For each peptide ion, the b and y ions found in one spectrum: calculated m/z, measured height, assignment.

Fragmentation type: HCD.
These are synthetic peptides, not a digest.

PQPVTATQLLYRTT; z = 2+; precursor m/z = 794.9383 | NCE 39
221.113 : 1 = y2
226.119 : 100 = b2
323.171 : 3 = b3
377.214 : 10 = y3
422.240 : 2 = b4
540.278 : 9 = y4
653.362 : 9 = y5
766.446 : 8 = y6
894.504 : 7 = y7
995.552 : 11 = y8
1066.589 : 13 = y9
1167.637 : 24 = y10
1266.705 : 7 = y11
1363.758 : 50 = y12

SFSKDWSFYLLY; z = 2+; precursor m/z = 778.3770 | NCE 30
182.081 : 25 = y1
235.108 : 16 = b2
295.165 : 80 = y2
493.224 : 15 = b8^2
565.262 : 12 = b5
574.756 : 16 = b9^2
751.341 : 20 = b6
838.373 : 21 = b7
985.441 : 100 = b8
1148.505 : 84 = b9
1261.589 : 57 = b10

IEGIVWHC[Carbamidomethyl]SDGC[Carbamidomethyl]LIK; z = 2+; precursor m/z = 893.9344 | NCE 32
147.113 : 49 = y1
243.134 : 46 = b2
260.197 : 26 = y2
300.155 : 100 = b3
373.281 : 8 = y3
413.239 : 33 = b4
512.308 : 15 = b5
545.244 : 28 = y9^2
590.333 : 37 = y5
638.284 : 26 = y10^2
687.818 : 25 = y11^2
698.387 : 6 = b6
705.360 : 10 = y6
707.798 : 6 = b12^2
744.360 : 5 = y12^2
764.340 : 5 = b13^2
772.871 : 29 = y13^2
792.392 : 24 = y7
835.446 : 15 = b7
837.392 : 15 = y14^2
952.423 : 58 = y8
1089.482 : 78 = y9
1197.536 : 12 = b10
1275.561 : 72 = y10
1374.629 : 25 = y11
1414.588 : 12 = b12
1527.672 : 16 = b13
1544.735 : 6 = y13
1640.756 : 4 = b14

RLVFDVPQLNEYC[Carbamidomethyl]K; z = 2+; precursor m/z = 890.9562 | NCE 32
147.113 : 11 = y1
270.192 : 2 = b2
307.143 : 56 = y2
369.261 : 5 = b3
414.242 : 3 = b7^2
470.207 : 26 = y3
478.272 : 5 = b8^2
516.329 : 5 = b4
534.814 : 5 = b9^2
591.835 : 2 = b10^2
599.249 : 10 = y4
631.356 : 100 = b5
656.356 : 13 = b11^2
713.292 : 14 = y5
730.425 : 73 = b6
826.376 : 9 = y6
954.435 : 2 = y7
955.536 : 30 = b8
1051.488 : 29 = y8
1068.620 : 21 = b9
1150.556 : 15 = y9
1182.663 : 14 = b10
1265.583 : 2 = y10
1311.706 : 38 = b11
1412.651 : 2 = y11
1474.769 : 18 = b12
1624.804 : 1 = y13
1634.800 : 5 = b13

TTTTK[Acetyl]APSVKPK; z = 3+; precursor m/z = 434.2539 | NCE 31
147.113 : 3 = y1
203.103 : 32 = b2
244.166 : 35 = y2
288.155 : 3 = b5^2
328.211 : 33 = y6^2
363.729 : 2 = y7^2
372.261 : 13 = y3
405.198 : 1 = b4
448.782 : 11 = y8^2
471.329 : 10 = y4
499.306 : 13 = y9^2
549.830 : 14 = y10^2
558.361 : 23 = y5
575.304 : 3 = b5
600.353 : 1 = y11^2
655.414 : 100 = y6
726.451 : 37 = y7
896.556 : 14 = y8
997.604 : 4 = y9

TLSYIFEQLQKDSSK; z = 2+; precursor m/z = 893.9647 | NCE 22
147.113 : 12 = y1
215.139 : 16 = b2
234.145 : 10 = y2
302.171 : 13 = b3
321.177 : 41 = y3
436.204 : 29 = y4
465.234 : 18 = b4
564.299 : 21 = y5
578.318 : 19 = b5
661.851 : 14 = y11^2
692.357 : 19 = y6
743.383 : 30 = y12^2
786.899 : 100 = y13^2
805.441 : 22 = y7
854.429 : 11 = b7
933.500 : 31 = y8
982.488 : 14 = b8
1062.543 : 31 = y9
1095.572 : 17 = b9
1209.611 : 85 = y10
1322.695 : 29 = y11
1466.753 : 22 = b12
1553.785 : 8 = b13
1572.790 : 12 = y13
1640.817 : 7 = b14

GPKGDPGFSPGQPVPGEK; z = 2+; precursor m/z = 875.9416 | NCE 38
147.113 : 7 = y1
155.081 : 32 = b2
276.155 : 7 = y2
283.176 : 8 = b3
333.177 : 18 = y3
340.198 : 6 = b4
430.230 : 100 = y4
455.225 : 25 = b5
529.298 : 2 = y5
552.278 : 3 = b6
609.299 : 3 = b7
626.351 : 10 = y6
756.367 : 5 = b8
811.431 : 1 = y8
843.400 : 9 = b9
908.484 : 5 = y9
940.452 : 1 = b10
995.516 : 2 = y10
997.474 : 2 = b11
1125.532 : 5 = b12
1296.658 : 3 = y13
1321.654 : 2 = b14

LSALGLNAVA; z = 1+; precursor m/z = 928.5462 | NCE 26
189.123 : 2 = y2
260.160 : 1 = y3
272.160 : 10 = b3
374.203 : 3 = y4
385.245 : 8 = b4
442.266 : 47 = b5
487.287 : 5 = y5
544.309 : 4 = y6
555.350 : 33 = b6
657.393 : 13 = y7
669.393 : 28 = b7
728.430 : 6 = y8
740.430 : 100 = b8
839.499 : 48 = b9

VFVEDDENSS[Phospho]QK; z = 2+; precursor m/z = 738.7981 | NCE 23
147.113 : 3 = y1
247.144 : 100 = b2
275.171 : 2 = y2
346.213 : 28 = b3
442.170 : 7 = y3
475.255 : 13 = b4
529.202 : 3 = y4
566.195 : 2 = y9^2
590.282 : 6 = b5
615.730 : 36 = y10^2
643.245 : 7 = y5
689.264 : 20 = y11^2
705.309 : 3 = b6
772.287 : 6 = y6
834.352 : 3 = b7
887.314 : 16 = y7
948.395 : 3 = b8
1002.341 : 36 = y8
1035.427 : 2 = b9
1131.384 : 49 = y9
1230.452 : 58 = y10
1377.521 : 3 = y11

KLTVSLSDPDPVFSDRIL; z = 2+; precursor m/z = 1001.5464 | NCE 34
242.186 : 13 = b2
343.234 : 11 = b3
401.287 : 25 = y3
442.302 : 13 = b4
516.314 : 3 = y4
529.334 : 6 = b5
603.346 : 8 = y5
642.419 : 7 = b6
729.451 : 4 = b7
750.414 : 8 = y6
844.477 : 19 = b8
849.483 : 1 = y7
879.457 : 1 = b16^2
946.536 : 100 = y8
1056.557 : 7 = b10
1061.563 : 1 = y9
1158.615 : 48 = y10
1273.642 : 4 = y11
1360.674 : 7 = y12
1473.758 : 1 = y13
1560.790 : 1 = y14

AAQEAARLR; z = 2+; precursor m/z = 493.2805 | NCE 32
143.081 : 38 = b2
175.119 : 100 = y1
271.140 : 28 = b3
288.203 : 20 = y2
293.693 : 47 = y5^2
400.183 : 15 = b4
422.243 : 51 = y7^2
457.762 : 59 = y8^2
515.341 : 11 = y4
586.378 : 26 = y5
715.421 : 33 = y6
811.442 : 30 = b8
843.480 : 15 = y7

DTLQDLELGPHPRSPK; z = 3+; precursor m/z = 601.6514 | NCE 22
217.082 : 19 = b2
330.166 : 5 = b3
438.246 : 9 = y8^2
458.225 : 5 = b4
494.788 : 5 = y9^2
559.309 : 7 = y10^2
615.851 : 12 = y11^2
673.365 : 60 = y12^2
737.394 : 100 = y13^2
793.936 : 56 = y14^2